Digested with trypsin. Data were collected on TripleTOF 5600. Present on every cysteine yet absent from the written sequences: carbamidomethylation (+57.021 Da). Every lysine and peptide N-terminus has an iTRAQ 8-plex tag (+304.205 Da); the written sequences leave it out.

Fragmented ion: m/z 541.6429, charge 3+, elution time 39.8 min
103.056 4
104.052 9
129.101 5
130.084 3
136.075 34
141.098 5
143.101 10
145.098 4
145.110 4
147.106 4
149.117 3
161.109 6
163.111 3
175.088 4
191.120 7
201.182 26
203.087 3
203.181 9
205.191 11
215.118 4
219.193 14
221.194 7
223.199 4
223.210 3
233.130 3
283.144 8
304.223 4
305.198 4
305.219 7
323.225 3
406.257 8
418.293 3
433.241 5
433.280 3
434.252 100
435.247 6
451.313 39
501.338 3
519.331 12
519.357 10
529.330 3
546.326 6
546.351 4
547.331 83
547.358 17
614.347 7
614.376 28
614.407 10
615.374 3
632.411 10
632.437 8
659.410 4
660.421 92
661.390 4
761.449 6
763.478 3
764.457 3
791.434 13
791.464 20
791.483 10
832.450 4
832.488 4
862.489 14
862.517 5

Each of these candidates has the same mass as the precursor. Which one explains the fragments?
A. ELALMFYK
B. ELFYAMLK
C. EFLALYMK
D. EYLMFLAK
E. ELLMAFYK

Option E.

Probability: 99%
Ion assignments: y1 at 451.31 | y2 at 614.38 | y3 at 761.45 | y4 at 832.49 | b1 at 434.25 | b2 at 547.33 | b3 at 660.42 | b4 at 791.46 | b5 at 862.49 | b2-H2O at 529.33 | a1 at 406.26 | a2 at 519.36 | a3 at 632.44 | int. MA-CO at 175.09 | int. MA at 203.09 | immonium M at 104.05 | immonium Y at 136.08 | y2 isotope at 615.37